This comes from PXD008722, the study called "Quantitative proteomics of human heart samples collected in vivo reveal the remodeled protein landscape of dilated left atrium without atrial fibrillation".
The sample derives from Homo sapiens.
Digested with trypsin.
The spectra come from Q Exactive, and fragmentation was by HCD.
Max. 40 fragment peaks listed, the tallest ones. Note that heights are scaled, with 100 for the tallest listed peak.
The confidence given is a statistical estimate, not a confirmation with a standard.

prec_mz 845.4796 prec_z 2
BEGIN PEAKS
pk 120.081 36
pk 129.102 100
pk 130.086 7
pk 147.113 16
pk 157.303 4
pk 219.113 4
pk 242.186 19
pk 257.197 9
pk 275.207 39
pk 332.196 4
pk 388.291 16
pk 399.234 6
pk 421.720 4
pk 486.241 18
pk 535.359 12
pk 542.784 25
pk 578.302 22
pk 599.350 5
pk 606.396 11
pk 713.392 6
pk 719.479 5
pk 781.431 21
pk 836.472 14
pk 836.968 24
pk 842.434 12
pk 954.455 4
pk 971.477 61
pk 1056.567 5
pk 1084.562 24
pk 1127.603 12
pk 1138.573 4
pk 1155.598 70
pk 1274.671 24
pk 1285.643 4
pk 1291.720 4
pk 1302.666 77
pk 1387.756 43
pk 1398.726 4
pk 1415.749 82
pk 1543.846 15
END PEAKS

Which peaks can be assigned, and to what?
147.113 -> y1; 275.207 -> y2; 388.291 -> y3; 535.359 -> y4; 606.396 -> y5; 719.479 -> y6; 1291.720 -> y11; 399.234 -> b3; 599.350 -> b5; 713.392 -> b6; 842.434 -> b7; 421.720 -> b7^2; 971.477 -> b8; 486.241 -> b8^2; 1084.562 -> b9; 542.784 -> b9^2; 1155.598 -> b10; 578.302 -> b10^2; 1302.666 -> b11; 1415.749 -> b12; 1543.846 -> b13; 129.102 -> y1-H2O; 130.086 -> y1-NH3; 257.197 -> y2-H2O; 954.455 -> b8-NH3; 1138.573 -> b10-NH3; 1285.643 -> b11-NH3; 1398.726 -> b12-NH3; 1056.567 -> a9; 1127.603 -> a10; 1274.671 -> a11; 1387.756 -> a12; 836.472 -> parent-H2O^2; 836.968 -> parent-NH3^2; 219.113 -> internal-AF; 242.186 -> internal-LK; 332.196 -> internal-IAF; 120.081 -> imm(F)

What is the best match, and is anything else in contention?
{"RIESLNEEIAFLKK": "very strong, 99%"}

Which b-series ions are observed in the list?
b3, b5, b6, b7, b8, b9, b10, b11, b12 and b13.

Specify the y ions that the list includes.
y1, y2, y3, y4, y5, y6 and y11.